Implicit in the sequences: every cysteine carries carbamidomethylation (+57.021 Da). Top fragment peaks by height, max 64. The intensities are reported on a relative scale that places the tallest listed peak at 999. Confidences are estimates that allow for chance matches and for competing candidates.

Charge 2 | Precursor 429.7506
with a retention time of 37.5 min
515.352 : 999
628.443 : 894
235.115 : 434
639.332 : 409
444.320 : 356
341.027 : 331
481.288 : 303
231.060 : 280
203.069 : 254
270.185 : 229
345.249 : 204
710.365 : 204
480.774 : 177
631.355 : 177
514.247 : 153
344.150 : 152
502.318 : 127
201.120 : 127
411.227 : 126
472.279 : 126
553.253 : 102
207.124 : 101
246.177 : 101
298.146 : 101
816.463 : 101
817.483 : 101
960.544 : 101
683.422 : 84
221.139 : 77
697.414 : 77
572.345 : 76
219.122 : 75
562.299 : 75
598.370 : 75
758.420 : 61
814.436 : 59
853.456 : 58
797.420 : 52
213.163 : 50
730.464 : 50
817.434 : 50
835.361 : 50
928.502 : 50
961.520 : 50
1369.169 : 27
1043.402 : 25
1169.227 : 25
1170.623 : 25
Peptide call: DDIAVVVK
Certainty: secure
PTMs: none; Calculated monoisotopic mass: 857.4858 Da; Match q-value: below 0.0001; Precursor neutral mass: 857.487 Da
Assigned peaks: 203.07 a2; 231.06 b2; 246.18 y2; 344.15 b3; 345.25 y3; 444.32 y4; 514.25 b5; 515.35 y5; 628.44 y6

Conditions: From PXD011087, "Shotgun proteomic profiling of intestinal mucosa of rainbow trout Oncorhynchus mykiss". The analysed material came from Oncorhynchus mykiss. Sample details: material: posterior intestinal mucosa; treatment: mock exposure (sterile tryptic soya broth); time: 3 days post exposure; extract: FASP tryptic digest. enzyme=trypsin. The data come from TripleTOF 5600.